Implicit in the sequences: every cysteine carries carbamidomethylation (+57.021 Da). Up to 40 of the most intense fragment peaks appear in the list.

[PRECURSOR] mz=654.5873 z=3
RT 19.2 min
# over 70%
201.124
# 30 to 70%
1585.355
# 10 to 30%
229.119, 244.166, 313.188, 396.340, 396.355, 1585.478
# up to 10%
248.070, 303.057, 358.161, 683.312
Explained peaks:
244.166  y2 +PK
683.312  y6
229.119  b2 +DL
358.161  b3 +E
313.188  y3-H3PO4
201.124  a2
248.070  SC internal
Proposed peptide: DLESCSDDDNQGSKS[Phospho]PK, probable; else DLESCSDDDNQGS[Phospho]KSPK, outside chance
Mods: phosphorylation on S15; Molecular formula: C72H117N22O38PS; Calculated mass: 1960.7357 Da; Error: +2.2 ppm; Source protein: G patch domain-containing protein 4 (GPATCH4, Q5T3I0); Residues: 125-141; Observed mass: 1960.740 Da

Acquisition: The analysed material came from Homo sapiens. The sample: strain: U2OS; material: cells; genotype: stable HA-RelA expression; treatment: etoposide; dose: 50 µM; time: 30 min; medium: DMEM with 10% FBS; extract: anti-HA RelA immunoprecipitation, TiO2 phosphopeptide enrichment. Proteins were subjected to digestion with trypsin. Acquisition: HCD on Q Exactive HF.